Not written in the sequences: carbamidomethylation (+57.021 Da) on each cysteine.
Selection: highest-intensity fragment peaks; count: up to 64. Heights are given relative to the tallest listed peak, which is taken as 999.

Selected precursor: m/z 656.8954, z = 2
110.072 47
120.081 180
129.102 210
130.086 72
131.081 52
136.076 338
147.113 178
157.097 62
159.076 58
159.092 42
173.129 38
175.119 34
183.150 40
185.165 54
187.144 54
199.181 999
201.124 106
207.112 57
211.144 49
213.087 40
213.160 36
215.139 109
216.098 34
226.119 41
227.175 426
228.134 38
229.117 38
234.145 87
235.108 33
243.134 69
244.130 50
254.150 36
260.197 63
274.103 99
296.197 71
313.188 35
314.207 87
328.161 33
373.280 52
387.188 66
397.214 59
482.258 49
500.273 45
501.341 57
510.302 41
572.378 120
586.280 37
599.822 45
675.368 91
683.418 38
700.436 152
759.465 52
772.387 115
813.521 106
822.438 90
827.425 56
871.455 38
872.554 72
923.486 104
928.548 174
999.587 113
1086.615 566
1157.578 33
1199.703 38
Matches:
#1 LLSADIQAQLIK (0.99)
Molecular formula: C59H105N15O18; Calculated mass: 1311.7762 Da; Intensity explained: 65%; Cleavages seen: 11 of 11; Neutral mass: 1311.776 Da
Fragment annotation: y1-H2O (129.102), y1-NH3 (130.086), int SA-CO (131.081), y1 (147.113), int SA (159.076), int LS-CO (173.129), a2 (199.181), int LS (201.124), b2 (227.175), int DI (229.117), y2 (260.197), int SAD (274.103), b3-H2O (296.197), int IQA (313.188), b3 (314.207), int QAQ (328.161), y3 (373.280), int LSAD (387.188), b5-H2O (482.258), b5 (500.273), y4 (501.341), y5 (572.378), y6 (700.436), y7 (813.521), b9-NH3 (923.486), y8 (928.548), y9 (999.587), y10 (1086.615), y11 (1199.703)

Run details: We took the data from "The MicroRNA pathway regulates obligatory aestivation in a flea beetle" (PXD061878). organism=Psylliodes chrysocephalus. The sample: material: whole body, adult females (pool of 4). The digest was prepared with trypsin. Precursors were fragmented using HCD; instrument: Q Exactive.